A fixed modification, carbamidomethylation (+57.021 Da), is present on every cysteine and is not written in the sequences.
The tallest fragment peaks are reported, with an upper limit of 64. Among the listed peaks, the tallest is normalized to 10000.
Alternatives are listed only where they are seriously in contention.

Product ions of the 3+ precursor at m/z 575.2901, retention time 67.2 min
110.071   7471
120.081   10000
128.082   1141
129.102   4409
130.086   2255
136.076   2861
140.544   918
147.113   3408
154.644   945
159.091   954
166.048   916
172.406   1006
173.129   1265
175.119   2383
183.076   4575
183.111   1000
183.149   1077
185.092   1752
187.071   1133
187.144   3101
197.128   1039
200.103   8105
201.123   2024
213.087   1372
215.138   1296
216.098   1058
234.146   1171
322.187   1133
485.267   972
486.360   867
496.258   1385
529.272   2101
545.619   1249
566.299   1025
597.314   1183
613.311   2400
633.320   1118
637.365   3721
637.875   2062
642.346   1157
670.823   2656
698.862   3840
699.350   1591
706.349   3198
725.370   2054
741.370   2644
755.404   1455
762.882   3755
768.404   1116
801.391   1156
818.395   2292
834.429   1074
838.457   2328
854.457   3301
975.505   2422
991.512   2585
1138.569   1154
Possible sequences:
- AQLADSFH[Oxidation]LQQFFR | 75%
- something else | 25%
Assignments:
imm H: 110.071
imm F: 120.081
y1: 175.119
b2-NH3: 183.076
internal AD: 187.071
b2: 200.103
y2: 322.187
y7++: 496.258
y4: 597.314
y9++: 613.311
y10++: 670.823
y11++: 706.349
y5: 725.370
y12++: 762.882
y13-NH3++: 818.395
y6: 838.457
y7: 991.512
y8: 1138.569

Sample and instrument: Species in the dataset: Homo sapiens and Mus musculus. Sample conditions: strain: C57BL/6; material: cerebellum; genotype: wild type; extract: whole tissue lysate (8 M urea); method: Orbitrap Exploris 480. The digest was prepared with trypsin. Fragmentation method: HCD.